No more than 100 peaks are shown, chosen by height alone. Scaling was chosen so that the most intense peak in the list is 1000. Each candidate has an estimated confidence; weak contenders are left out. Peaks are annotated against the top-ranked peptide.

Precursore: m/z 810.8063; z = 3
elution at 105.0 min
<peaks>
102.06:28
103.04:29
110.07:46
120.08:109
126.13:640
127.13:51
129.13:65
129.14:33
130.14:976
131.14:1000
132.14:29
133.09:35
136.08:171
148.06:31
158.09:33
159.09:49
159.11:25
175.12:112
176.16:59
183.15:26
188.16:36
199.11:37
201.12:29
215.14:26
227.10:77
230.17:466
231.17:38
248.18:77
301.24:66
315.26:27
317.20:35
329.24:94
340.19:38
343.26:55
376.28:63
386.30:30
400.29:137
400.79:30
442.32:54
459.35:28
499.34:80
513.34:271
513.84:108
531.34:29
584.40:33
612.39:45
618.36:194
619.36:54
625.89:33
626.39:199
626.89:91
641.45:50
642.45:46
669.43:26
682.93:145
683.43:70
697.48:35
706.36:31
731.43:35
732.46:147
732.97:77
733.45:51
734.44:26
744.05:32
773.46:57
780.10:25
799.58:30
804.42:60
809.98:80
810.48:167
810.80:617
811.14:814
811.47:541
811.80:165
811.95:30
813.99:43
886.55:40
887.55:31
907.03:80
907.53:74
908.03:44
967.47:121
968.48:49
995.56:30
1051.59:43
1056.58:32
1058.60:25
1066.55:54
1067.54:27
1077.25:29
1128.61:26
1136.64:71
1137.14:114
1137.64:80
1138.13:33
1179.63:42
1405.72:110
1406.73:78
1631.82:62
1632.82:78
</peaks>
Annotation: 102.06 -> imm(E); 126.13 -> reporter ion; 127.13 -> reporter ion; 129.13 -> reporter ion; 129.14 -> reporter ion; 130.14 -> reporter ion; 131.14 -> reporter ion; 132.14 -> reporter ion iso1; 136.08 -> imm(Y); 158.09 -> y(1)-NH3; 175.12 -> y(1); 199.11 -> internal-PE-CO; 227.10 -> internal-PE; 230.17 -> tag ion; 231.17 -> tag ion iso1; 301.24 -> a(1); 329.24 -> b(1); 340.19 -> internal-PEL; 400.29 -> b(3)++; 400.79 -> b(3)++ iso1; 442.32 -> b(2); 513.34 -> b(5)++; 513.84 -> b(5)++ iso1; 618.36 -> y(6); 619.36 -> y(6) iso1; 626.39 -> b(7)++; 626.89 -> b(7)++ iso1; 682.93 -> b(8)++; 683.43 -> b(8)++ iso1; 732.46 -> b(9)++; 799.58 -> b(3); 804.42 -> y(8); 810.80 -> prec+++; 811.14 -> prec+++ iso1; 811.47 -> prec+++ iso2; 811.80 -> prec+++ iso3; 813.99 -> b(10)++; 907.03 -> b(12)++; 907.53 -> b(12)++ iso1; 908.03 -> b(12)++ iso2; 967.47 -> y(9); 968.48 -> y(9) iso1; 1051.59 -> y(17)++; 1066.55 -> y(10); 1179.63 -> y(11); 1405.72 -> y(13); 1406.73 -> y(13) iso1; 1631.82 -> y(15); 1632.82 -> y(15) iso1
ID: [+229.1629]-VLK[+229.1629]PEPELVYADLGSSVR (confidence 0.99)
Formula: C105[13C]8H186N24[15N]2O32; Calculated mass: 2429.3936 Da; Error: +1.4 ppm; Matched intensity: 79%; Bond coverage: 10 of 17; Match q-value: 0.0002; Protein: Polymeric immunoglobulin receptor (PIGR, A0A9L0T780); Organism: Equus caballus; Observed mass: 2429.397 Da; Specificity: one end was not made by the enzyme; Residues the ladder does not order: P4-E5, P6-E7, A11-D12, L13-V17

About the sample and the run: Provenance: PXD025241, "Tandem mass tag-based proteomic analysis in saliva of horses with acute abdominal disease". The biological material was derived from Equus caballus. Experimental condition: material: saliva; mixed conditions: acute abdominal disease and healthy horses with pooled internal standard. Protein digestion was performed with trypsin. Source instrument: Q Exactive Plus.